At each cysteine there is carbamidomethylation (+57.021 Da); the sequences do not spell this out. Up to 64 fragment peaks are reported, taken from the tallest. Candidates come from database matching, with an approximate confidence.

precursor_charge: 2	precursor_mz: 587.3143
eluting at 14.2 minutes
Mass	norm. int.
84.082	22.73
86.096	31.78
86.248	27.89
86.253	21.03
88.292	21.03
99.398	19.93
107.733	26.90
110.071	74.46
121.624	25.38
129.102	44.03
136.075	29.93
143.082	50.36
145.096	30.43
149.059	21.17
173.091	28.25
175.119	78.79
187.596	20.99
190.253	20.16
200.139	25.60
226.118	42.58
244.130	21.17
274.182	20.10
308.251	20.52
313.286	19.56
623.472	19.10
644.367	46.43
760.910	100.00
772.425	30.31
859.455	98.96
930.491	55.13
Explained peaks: 86.096 -> imm L/I | 143.082 -> b_2 | 145.096 -> internal-AT-CO | 173.091 -> internal-AT | 175.119 -> y_1 | 226.118 -> b_3-H2O | 244.130 -> b_3 | 274.182 -> y_2 | 644.367 -> y_5 | 772.425 -> y_6 | 859.455 -> y_7 | 930.491 -> y_8
Suggested sequence: AATASQQEIVR, probability 99%
PTMs: none
Theoretical neutral mass: 1172.6149 Da
Mass error: -0.8 ppm
Backbone bonds with an ion: 7 of 10
Protein match: Cytoskeleton assembly control protein Sla2 (ASPBRDRAFT_61705, A0A1L9V320)
Species: Aspergillus brasiliensis
Residues the ladder does not order: Q7-I9

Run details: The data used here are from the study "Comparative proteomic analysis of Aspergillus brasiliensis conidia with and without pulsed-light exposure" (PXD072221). Material from Aspergillus brasiliensis CBS 101740 was analysed. Proteins were subjected to digestion with trypsin. Instrument used: Q Exactive HF.